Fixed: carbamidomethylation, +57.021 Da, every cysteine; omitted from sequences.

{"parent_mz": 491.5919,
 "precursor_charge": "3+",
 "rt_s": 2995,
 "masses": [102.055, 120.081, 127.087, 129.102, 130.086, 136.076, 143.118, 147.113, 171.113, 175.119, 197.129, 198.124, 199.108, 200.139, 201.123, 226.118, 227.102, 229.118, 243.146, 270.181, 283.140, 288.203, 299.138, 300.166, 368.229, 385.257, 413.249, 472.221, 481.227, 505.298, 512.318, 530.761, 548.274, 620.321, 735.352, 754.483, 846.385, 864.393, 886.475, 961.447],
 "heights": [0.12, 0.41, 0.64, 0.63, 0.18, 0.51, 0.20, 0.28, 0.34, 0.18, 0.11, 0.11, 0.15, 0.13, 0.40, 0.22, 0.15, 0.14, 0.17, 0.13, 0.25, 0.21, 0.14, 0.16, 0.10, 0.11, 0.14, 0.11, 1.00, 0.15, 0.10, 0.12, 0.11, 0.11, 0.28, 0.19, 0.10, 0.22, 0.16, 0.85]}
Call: AK(carb)GLVPEDDTKEK (confidence 0.70); alternatively (carb)-AKGLVPEDDTKEK (confidence 0.15); alternatively anything else (confidence 0.15)
Protein match: Splicing factor 3A subunit 1 (SF3A1, Q15459) | Position in protein: 532-544 | Organism: Homo sapiens
Explained peaks, taking the likeliest candidate:
102.055 → imm(E)
129.102 → y1-H2O
130.086 → y1-NH3
143.118 → int. GL-CO
147.113 → y1
171.113 → int. GL
197.129 → int. VP
198.124 → b4-H2O²⁺
199.108 → int. PE-CO
226.118 → b2-NH3
227.102 → int. PE
243.146 → b2
270.181 → int. GLV
283.140 → b3-NH3
300.166 → b3
385.257 → a4
413.249 → b4
472.221 → y8-H2O²⁺
481.227 → y8²⁺
505.298 → y4
512.318 → b5
530.761 → y9²⁺
620.321 → y5
735.352 → y6
846.385 → y7-H2O
864.393 → y7
961.447 → y8

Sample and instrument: Sample: Homo sapiens. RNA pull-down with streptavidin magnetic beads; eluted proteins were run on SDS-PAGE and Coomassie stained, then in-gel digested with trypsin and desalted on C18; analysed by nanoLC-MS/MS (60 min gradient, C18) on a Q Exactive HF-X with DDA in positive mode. Proteins were cut into peptides with trypsin. Fragmented using HCD.